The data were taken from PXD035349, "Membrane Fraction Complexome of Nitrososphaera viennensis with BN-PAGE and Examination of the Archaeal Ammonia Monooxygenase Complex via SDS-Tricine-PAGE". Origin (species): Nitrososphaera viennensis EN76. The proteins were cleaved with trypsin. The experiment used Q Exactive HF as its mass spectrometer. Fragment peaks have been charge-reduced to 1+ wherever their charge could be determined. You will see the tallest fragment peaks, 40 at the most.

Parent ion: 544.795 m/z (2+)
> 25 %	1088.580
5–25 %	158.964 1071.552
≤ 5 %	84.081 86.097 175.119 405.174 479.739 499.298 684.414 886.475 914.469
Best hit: IGPDGKPQVR, carrying a sodium ion in place of a proton (+21.982 Da) at an undetermined site
Probability correct: 0.40
Assignments:
mz,ion
84.081,immonium K-NH3
86.097,immonium L/I
175.119,y1+
405.174,b4+
479.739,y9-NH3++
499.298,y4+
684.414,y6+
886.475,a9+
914.469,b9+
1088.580,prec+